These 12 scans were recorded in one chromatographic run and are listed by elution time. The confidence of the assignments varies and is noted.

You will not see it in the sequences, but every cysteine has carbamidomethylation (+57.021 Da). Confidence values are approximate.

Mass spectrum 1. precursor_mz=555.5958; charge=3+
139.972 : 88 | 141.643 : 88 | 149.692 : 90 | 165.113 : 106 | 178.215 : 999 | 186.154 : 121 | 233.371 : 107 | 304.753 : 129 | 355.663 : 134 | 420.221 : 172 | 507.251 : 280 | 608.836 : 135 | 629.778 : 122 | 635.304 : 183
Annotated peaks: 420.221 is y4 | 507.251 is y5 | 635.304 is y6
Best candidate: TK[GG]EGLEEEQSTSGR
Confidence in the match: tentative, 60%
Next best: -

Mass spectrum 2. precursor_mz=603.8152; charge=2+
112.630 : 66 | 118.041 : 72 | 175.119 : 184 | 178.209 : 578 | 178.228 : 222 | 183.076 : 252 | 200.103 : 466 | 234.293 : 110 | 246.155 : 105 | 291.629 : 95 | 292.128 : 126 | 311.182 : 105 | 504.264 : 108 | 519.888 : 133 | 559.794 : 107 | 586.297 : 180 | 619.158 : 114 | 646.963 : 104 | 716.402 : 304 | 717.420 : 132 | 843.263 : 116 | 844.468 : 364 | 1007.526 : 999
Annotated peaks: 175.119 is y1 | 183.076 is b2-NH3 | 200.103 is b2 | 246.155 is y2 | 292.128 is internal-QY | 504.264 is y7++ | 716.402 is y5 | 844.468 is y6 | 1007.526 is y7
Best candidate: AQYQDK[GG]LAR
Confidence in the match: confident, 99%
Next best: -
Chemical formula: C51H83N17O17; Precursor error: +0.5 ppm; Order not shown by the fragments: A1-Q2, D5-L7

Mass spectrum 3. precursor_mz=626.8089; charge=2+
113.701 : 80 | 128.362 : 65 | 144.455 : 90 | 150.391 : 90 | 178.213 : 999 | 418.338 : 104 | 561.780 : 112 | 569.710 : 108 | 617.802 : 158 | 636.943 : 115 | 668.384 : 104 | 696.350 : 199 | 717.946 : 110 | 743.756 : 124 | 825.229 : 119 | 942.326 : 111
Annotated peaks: 617.802 is precursor-H2O++ | 696.350 is y5
Best candidate: QDAK[GG]YLNMR
Confidence in the match: tentative, 60%
Next best: -

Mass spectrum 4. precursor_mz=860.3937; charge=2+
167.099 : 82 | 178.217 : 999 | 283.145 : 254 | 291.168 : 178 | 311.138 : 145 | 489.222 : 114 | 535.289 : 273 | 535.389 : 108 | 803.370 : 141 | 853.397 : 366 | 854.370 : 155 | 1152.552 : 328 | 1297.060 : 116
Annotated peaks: 283.145 is a2 | 291.168 is y3 | 311.138 is b2 | 535.289 is y5 | 853.397 is y8 | 1152.552 is y10
Best candidate: YFEQGK[GG]GTCPFGSK
Confidence in the match: fairly confident, 90%
Next best: -
Chemical formula: C76H110N20O24S; Precursor error: +0.3 ppm; Order not shown by the fragments: Y1-F2, E3-Q4, G5-K6, G7-C9, P10-F11, G12-K14

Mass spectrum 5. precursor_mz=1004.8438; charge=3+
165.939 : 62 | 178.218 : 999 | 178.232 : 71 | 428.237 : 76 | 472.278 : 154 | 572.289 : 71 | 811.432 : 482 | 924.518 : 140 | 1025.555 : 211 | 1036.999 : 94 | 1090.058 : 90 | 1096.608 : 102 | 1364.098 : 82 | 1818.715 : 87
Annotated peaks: 428.237 is b7++ | 472.278 is y4 | 811.432 is y7 | 924.518 is y8 | 1025.555 is y9 | 1096.608 is y10
Best candidate: LK[GG]GQVSQETLSEEASSQATLPNQPVEK
Confidence in the match: tentative, 60%
Next best: -

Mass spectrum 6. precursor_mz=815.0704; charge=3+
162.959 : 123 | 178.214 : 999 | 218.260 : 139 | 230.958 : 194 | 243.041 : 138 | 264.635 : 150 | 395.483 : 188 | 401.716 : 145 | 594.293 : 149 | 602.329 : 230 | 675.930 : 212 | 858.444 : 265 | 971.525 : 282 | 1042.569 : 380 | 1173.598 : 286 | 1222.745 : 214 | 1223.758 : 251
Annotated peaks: 602.329 is y5 | 858.444 is y7 | 971.525 is y8 | 1042.569 is y9 | 1173.598 is y10
Best candidate: NAQLDADK[GG]SNVMALQQGIQER
Confidence in the match: fairly confident, 90%
Next best: -
Chemical formula: C99H167N33O37S; Precursor error: -1.1 ppm; Order not shown by the fragments: N1-V11, G17-R21

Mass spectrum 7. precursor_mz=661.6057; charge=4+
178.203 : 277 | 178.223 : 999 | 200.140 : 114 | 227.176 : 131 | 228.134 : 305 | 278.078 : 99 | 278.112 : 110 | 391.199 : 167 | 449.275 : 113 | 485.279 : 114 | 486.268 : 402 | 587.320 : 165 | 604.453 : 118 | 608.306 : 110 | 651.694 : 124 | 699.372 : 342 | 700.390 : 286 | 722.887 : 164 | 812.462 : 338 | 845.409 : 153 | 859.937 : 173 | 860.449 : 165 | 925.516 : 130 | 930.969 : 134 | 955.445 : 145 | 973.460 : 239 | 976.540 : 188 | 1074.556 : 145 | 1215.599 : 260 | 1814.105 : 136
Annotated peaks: 391.199 is internal-IYN | 486.268 is y4 | 587.320 is y5 | 608.306 is y9++ | 699.372 is b6 | 812.462 is b7 | 859.937 is y13++ | 955.445 is y8-H2O | 973.460 is y8 | 1215.599 is y9
Best candidate: [Acetyl]-ATLKDQLIYNLLK[GG]EEQTPQNK
Confidence in the match: fairly confident, 90%
Next best: -
Chemical formula: C116H191N31O39; Precursor error: +0.8 ppm; Order not shown by the fragments: A1-Q6, Y9-L12, E14-Q16, P18-K21

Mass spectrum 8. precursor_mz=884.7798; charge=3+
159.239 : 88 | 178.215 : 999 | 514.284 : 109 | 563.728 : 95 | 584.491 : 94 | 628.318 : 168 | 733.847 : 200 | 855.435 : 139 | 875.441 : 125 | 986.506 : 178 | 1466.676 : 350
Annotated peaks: 628.318 is y5 | 733.847 is y12++ | 855.435 is y7 | 1466.676 is y12
Best candidate: EAEFLQK[GG]LLPGYYMNLNQNPR
Confidence in the match: tentative, 60%
Next best: -

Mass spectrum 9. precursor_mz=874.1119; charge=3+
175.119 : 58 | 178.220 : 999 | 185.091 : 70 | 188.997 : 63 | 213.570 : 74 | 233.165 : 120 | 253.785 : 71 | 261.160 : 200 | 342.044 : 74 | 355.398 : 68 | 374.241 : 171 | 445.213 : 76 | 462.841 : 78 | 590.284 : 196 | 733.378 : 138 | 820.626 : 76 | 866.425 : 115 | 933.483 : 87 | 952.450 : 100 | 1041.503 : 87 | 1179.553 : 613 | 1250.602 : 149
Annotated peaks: 185.091 is internal-PS | 233.165 is a2 | 261.160 is b2 | 374.241 is b3 | 590.284 is y10++ | 866.425 is y7 | 1179.553 is y10 | 1250.602 is y11
Best candidate: LFLIYYISTQQAPSEADLEQYK
Confidence in the match: tentative, 60%
Next best: -

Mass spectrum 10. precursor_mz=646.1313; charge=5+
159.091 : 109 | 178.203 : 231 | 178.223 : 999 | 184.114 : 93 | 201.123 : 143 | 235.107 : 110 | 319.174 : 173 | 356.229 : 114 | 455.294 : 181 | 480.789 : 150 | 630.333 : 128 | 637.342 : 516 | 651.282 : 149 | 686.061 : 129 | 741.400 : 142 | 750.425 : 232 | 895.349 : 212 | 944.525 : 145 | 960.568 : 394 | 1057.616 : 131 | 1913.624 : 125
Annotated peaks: 319.174 is y5++ | 356.229 is internal-K[GG]L | 480.789 is y8++ | 637.342 is y5 | 651.282 is b5 | 686.061 is y16+++ | 750.425 is y6 | 895.349 is b7 | 960.568 is y8
Best candidate: YLDQMEDLYEDFHIVK[GG]LPLLPHEVR
Confidence in the match: fairly confident, 90%
Next best: -
Chemical formula: C148H224N36O43S; Precursor error: +1.0 ppm; Order not shown by the fragments: Y1-M5, E6-D7, L8-Y9, E10-L17, P18-L19, P21-R25

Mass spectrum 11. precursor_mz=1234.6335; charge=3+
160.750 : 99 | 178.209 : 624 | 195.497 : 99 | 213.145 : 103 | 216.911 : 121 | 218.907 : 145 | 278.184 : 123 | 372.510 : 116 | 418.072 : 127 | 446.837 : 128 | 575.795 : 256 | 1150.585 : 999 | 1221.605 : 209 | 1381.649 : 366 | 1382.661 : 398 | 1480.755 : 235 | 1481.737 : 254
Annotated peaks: 575.795 is y10++ | 1150.585 is y10 | 1221.605 is y11 | 1381.649 is y12 | 1382.661 is y12 M+1
Best candidate: QSLGELIGTLNAAK[GG]VPADTEVVCAPPTAYIDFAR
Confidence in the match: tentative, 60%
Next best: -

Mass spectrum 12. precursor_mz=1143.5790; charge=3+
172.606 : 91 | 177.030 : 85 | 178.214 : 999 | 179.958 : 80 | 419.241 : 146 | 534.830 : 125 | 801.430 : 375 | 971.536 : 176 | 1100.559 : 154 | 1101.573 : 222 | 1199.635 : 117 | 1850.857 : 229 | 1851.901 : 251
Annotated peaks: 419.241 is y3 | 801.430 is y7 | 971.536 is y9 | 1100.559 is y10 | 1199.635 is y11
Best candidate: QAVK[GG]VPFALFESFPEDFYVEGLPEGVPFR
Confidence in the match: tentative, 60%
Next best: -

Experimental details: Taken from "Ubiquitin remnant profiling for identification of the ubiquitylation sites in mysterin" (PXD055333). The sample material stems from Homo sapiens. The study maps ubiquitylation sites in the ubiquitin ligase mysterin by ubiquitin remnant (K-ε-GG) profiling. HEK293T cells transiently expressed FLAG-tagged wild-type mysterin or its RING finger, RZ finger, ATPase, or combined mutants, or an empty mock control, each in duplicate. Sample conditions: strain: HEK293T; material: cells; genotype: mysterin RING finger and RZ finger mutant (H4014N/H4509A) overexpression; extract: K-ε-GG ubiquitin remnant peptide enrichment. Protease: trypsin. Acquisition details: instrument Orbitrap Fusion Lumos, fragmentation HCD.